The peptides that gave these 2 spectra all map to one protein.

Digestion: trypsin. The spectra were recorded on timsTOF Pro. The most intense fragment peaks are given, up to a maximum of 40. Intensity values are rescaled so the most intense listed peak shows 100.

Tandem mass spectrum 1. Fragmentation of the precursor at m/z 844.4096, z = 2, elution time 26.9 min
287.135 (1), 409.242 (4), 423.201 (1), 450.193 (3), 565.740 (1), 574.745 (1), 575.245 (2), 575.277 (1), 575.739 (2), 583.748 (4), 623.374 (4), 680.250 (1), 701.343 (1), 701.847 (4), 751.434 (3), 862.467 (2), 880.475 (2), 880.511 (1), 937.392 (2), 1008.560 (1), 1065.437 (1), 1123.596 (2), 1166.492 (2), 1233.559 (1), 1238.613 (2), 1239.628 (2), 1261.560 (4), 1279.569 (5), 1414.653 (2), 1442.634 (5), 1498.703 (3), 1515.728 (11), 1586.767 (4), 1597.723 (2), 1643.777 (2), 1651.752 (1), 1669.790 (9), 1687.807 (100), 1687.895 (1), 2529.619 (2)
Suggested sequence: TANYDDKEQTLYVK
Confidence: very high
Fragment annotation: 1687.807 = precursor | 1515.728 = y12 | 1442.634 = b12 | 1279.569 = b11 | 409.242 = y3 | 1261.560 = b11-18 | 583.748 = b10^2 | 1586.767 = y13 | 623.374 = y5 | 450.193 = b4 | 1498.703 = y12-17 | 751.434 = y6 | 937.392 = b8 | 880.475 = y7 | 1123.596 = y9 | 1166.492 = b10 | 575.245 = b10-17^2 | 862.467 = y7-18 | 1238.613 = y10 | 1065.437 = b9 | 574.745 = b10-18^2 | 680.250 = b6 | 287.135 = b3 | 1008.560 = y8 | 701.343 = y11^2

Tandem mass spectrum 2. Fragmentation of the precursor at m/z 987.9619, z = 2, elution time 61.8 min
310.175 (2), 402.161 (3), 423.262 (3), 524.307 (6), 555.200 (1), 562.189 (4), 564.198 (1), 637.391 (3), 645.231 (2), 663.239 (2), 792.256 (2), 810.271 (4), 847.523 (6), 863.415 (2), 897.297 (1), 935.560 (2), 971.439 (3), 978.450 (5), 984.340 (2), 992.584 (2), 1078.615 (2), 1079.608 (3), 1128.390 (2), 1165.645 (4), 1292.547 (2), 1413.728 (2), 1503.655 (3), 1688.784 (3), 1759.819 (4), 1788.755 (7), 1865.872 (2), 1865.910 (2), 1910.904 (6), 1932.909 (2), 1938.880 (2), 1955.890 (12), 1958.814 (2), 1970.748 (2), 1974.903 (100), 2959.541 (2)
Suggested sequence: TNADC[+57.0215]TM[+15.9949]SSGSPLLTLYK
Confidence: very high
Fragment annotation: 1974.903 = precursor | 524.307 = y4 | 847.523 = y7 | 1165.645 = y11 | 1759.819 = y16 | 562.189 = b5 | 810.271 = b7 | 1688.784 = y15 | 637.391 = y5 | 423.262 = y3 | 402.161 = b4 | 310.175 = y2 | 984.340 = b9 | 1078.615 = y10 | 663.239 = b6 | 1413.728 = y13 | 792.256 = b7-18 | 1128.390 = b11 | 645.231 = b6-18 | 897.297 = b8

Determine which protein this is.
Protein Z, vitamin K-dependent plasma glycoprotein a (proza, A0A8C9XU41, Sander lucioperca).

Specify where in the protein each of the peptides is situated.
TANYDDKEQTLYVK (253-266), TNADCTMSSGSPLLTLYK (370-387).

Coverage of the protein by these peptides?
Of the 427 residues in the protein, the peptides cover 32, or 7%.